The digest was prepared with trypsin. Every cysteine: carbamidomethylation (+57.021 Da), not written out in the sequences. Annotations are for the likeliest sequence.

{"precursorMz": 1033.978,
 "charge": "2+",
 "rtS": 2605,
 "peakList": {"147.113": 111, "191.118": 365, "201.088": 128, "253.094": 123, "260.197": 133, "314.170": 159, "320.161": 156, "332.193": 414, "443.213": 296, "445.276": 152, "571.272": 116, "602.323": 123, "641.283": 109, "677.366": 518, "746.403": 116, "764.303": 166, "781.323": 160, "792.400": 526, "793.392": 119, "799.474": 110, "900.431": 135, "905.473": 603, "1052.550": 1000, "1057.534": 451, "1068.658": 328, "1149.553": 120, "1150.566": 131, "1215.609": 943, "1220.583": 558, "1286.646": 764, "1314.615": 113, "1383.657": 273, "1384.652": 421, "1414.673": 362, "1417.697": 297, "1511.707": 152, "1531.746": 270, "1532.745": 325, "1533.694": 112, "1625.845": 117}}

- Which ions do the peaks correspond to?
  147.113,y1+ +K
332.193,y3+ +GQ
445.276,y4+ +L
677.366,y6+ +TM
792.400,y7+ +D
905.473,y8+ +I
1052.550,y9+ +F
1215.609,y10+ +Y
1286.646,y11+ +A
1417.697,y12+ +M
1531.746,y13+ +N
320.161,b3+ +AFT
781.323,b7+
764.303,b7-NH3+
191.118,a2+
1532.745,y13+ 13C

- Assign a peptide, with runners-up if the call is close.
  * AFTSENMAYFIDTMLGQK (confidence 0.99)

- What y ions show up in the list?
  y1, y3, y4, y6, y7, y8, y9, y10, y11, y12 and y13.

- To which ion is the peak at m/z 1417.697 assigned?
  That's y12+ at m/z 1417.697, in other words the last 12 residues (MAYFIDTMLGQK), charge 1+.

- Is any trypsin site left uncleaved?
  Zero missed sites.